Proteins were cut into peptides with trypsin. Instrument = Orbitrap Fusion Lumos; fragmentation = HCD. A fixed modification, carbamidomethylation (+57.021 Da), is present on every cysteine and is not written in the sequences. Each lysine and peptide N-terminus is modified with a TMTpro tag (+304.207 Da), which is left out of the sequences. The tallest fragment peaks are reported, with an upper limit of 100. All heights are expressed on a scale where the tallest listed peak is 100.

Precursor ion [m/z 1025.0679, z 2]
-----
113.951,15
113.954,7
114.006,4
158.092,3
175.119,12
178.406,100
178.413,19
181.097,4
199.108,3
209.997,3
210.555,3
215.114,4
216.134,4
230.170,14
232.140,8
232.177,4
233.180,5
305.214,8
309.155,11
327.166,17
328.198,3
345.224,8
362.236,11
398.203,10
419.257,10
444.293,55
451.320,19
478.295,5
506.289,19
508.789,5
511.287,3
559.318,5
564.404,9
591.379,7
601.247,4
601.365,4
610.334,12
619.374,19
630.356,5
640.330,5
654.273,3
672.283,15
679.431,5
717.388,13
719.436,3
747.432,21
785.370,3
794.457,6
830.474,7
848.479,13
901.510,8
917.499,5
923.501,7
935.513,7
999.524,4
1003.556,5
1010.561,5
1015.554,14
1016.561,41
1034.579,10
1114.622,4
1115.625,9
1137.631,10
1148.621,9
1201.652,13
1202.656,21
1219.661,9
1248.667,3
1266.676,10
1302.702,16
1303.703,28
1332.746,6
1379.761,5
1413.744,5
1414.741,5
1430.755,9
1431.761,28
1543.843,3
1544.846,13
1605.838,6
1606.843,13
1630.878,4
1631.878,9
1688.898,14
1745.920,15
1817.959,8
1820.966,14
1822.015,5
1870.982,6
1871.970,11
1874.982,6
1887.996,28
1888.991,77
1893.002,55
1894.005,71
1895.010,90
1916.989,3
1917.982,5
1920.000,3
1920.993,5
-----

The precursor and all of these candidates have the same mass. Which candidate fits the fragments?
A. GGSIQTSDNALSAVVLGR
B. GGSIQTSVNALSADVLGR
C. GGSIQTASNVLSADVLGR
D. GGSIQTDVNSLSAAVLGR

B
For the b and y ions, the match counts are 20 for A, 28 for B, 24 for C and 18 for D.

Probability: 99%
Peaks accounted for:
y_1 +R 175.119
y_2 +G 232.140
y_3 +L 345.224
y_4 +V 444.293
y_5 +D 559.318
y_6 +A 630.356
y_7 +S 717.388
y_8 +L 830.474
y_9 +A 901.510
y_10 +N 1015.554
y_11 +V 1114.622
y_12 +S 1201.652
y_13 +T 1302.702
y_14 +Q 1430.755
y_15 +I 1543.843
y_16 +S 1630.878
b_1 +G 362.236
b_2 +G 419.257
b_3 +S 506.289
b_4 +I 619.374
b_5 +Q 747.432
b_6 +T 848.479
b_7 +S 935.513
b_8 +V 1034.579
b_9 +N 1148.621
b_10 +A 1219.661
b_11 +L 1332.746
b_14 +SAD 1605.838
y_1-NH3 158.092
y_2-NH3 215.114
y_3-NH3 328.198
y_14-NH3 1413.744
b_4-H2O 601.365
b_7-H2O 917.499
a_3 478.295
a_4 591.379
a_5 719.436
p-NH3++ 1016.561
tag ion 305.214
y_14-NH3 iso1 1414.741